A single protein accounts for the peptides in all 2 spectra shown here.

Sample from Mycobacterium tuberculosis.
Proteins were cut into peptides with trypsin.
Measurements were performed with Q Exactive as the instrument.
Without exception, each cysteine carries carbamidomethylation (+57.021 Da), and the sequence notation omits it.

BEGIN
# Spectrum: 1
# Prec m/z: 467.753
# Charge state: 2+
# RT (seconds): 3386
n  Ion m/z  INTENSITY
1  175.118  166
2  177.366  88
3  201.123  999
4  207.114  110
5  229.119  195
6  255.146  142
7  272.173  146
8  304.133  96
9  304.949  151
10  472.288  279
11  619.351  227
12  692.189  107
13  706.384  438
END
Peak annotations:
m/z 175.118: y1
m/z 201.123: a2
m/z 229.119: b2
m/z 255.146: y2-NH3
m/z 272.173: y2
m/z 472.288: y4
m/z 619.351: y5
m/z 706.384: y6
Possible identities: {"DLSFSLPR": "99%"}

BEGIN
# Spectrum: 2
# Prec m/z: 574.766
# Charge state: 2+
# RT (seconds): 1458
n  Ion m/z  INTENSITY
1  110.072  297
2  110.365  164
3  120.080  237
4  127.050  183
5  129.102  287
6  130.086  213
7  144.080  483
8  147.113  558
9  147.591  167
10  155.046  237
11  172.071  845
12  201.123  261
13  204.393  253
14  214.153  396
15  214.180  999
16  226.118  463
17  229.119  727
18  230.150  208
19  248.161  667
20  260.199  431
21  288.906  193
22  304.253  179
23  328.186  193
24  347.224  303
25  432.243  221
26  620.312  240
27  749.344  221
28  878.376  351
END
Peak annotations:
m/z 129.102: y1-H2O
m/z 130.086: y1-NH3
m/z 147.113: y1
m/z 155.046: b2-NH3
m/z 172.071: b2
m/z 260.199: y2
m/z 432.243: y4
m/z 620.312: y6
m/z 749.344: y7
m/z 878.376: y8
Possible identities: {"GNVEEGMGDIK": "99%"}

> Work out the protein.
Energy-dependent translational throttle protein EttA (ettA, P9WQK3).

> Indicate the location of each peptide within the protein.
GNVEEGMGDIK (87-97), DLSFSLPR (339-346).

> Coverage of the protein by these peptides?
They cover 19 of 558 residues (3%).